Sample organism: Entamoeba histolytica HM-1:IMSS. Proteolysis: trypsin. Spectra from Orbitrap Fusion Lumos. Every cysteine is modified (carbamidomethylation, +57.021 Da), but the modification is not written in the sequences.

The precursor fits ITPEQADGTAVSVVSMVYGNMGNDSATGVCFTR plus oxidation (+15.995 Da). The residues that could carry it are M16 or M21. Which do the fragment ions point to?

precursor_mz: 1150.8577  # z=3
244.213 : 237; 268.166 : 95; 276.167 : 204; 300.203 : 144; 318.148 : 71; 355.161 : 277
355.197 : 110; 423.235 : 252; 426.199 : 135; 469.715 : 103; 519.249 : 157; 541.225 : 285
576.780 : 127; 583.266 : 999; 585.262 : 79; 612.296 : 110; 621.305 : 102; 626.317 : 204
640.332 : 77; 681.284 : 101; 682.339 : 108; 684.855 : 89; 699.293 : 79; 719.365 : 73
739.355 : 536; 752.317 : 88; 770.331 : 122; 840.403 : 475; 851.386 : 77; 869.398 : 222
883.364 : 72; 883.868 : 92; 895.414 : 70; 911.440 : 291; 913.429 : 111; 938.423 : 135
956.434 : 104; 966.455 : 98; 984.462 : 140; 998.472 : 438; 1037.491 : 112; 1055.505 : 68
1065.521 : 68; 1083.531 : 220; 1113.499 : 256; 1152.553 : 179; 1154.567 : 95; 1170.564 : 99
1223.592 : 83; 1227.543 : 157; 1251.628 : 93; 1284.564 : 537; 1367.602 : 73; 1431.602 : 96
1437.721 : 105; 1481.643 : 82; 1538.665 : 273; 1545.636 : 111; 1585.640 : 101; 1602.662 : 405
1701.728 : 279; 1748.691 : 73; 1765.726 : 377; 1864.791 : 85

Modification at M21 explains y14 at 1545.636, y15 at 1602.662 and y16 at 1765.726; modification at M16 does not. The modification is placed on M21, which gives ITPEQADGTAVSVVSMVYGNM[+15.9949]GNDSATGVCFTR.

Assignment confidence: 99%
Peaks accounted for:
* 276.167 = y2
* 318.148 = int VSM
* 355.161 = int PEQ
* 423.235 = y3
* 426.199 = int PEQA
* 541.225 = int PEQAD
* 583.266 = y4
* 640.332 = b6
* 682.339 = y5
* 739.355 = y6
* 840.403 = y7
* 883.364 = y16++
* 883.868 = y16++ isotope
* 895.414 = b9-H2O
* 911.440 = y8
* 913.429 = b9
* 966.455 = b10-H2O
* 984.462 = b10
* 998.472 = y9
* 1065.521 = b11-H2O
* 1083.531 = b11
* 1113.499 = y10
* 1152.553 = b12-H2O
* 1170.564 = b12
* 1227.543 = y11
* 1251.628 = b13-H2O
* 1284.564 = y12
* 1367.602 = y13-CH4SO
* 1431.602 = y13
* 1437.721 = b15-H2O
* 1481.643 = y14-CH4SO
* 1538.665 = y15-CH4SO
* 1545.636 = y14
* 1585.640 = y15-NH3
* 1602.662 = y15
* 1701.728 = y16-CH4SO
* 1748.691 = y16-NH3
* 1765.726 = y16
* 1864.791 = y17